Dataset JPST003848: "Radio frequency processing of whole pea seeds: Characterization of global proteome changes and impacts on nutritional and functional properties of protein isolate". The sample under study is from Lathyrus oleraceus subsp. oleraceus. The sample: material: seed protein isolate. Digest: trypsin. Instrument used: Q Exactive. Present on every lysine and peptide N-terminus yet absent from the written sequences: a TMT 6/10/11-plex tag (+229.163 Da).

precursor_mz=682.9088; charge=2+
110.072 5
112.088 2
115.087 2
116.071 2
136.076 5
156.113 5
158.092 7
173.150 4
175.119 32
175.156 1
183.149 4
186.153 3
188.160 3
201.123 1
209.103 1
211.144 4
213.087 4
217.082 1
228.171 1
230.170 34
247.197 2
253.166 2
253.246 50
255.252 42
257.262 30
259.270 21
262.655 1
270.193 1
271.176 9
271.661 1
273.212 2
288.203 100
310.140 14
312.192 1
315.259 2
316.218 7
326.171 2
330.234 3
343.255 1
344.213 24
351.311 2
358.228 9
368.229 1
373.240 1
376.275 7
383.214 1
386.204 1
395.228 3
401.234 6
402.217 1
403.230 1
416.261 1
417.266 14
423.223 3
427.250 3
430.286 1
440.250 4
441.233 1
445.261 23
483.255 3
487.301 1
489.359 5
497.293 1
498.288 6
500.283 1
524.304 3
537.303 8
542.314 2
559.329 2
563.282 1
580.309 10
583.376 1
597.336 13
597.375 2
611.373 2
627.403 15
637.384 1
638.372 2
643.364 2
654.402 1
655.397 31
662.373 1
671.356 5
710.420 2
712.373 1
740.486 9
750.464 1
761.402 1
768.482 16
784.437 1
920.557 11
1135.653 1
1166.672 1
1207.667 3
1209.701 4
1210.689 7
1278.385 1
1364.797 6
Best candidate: NTPLLPPDIR 99%
Modifications: only the fixed ones | Elemental formula: C59[13C]4H106N15[15N]O17 | Matched intensity: 58% | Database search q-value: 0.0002
Annotated peaks: 288.203: y2, 230.170: whole tag, 175.119: y1, 655.397: b4, 344.213: b1, 445.261: b2, 768.482: b5, 627.403: a4, 417.266: a2, 310.140: PPD internal, 597.336: y5, 920.557: y8, 580.309: y5-NH3, 740.486: a5, 271.176: y2-NH3, 158.092: y1-NH3, 316.218: a1, 211.144: PL internal, 183.149: PL-CO internal, 213.087: PD internal, 524.304: b3-H2O, 483.255: y4-NH3, 427.250: b2-H2O, 423.223: LPPD internal, 710.420: y6, 542.314: b3, 638.372: b4-NH3, 112.088: Imm-R-NH3, 326.171: PDI internal, 386.204: y3-NH3, 403.230: y3, 637.384: b4-H2O, 500.283: y4, 750.464: b5-H2O, 270.193: y2-H2O, 312.192: TPL internal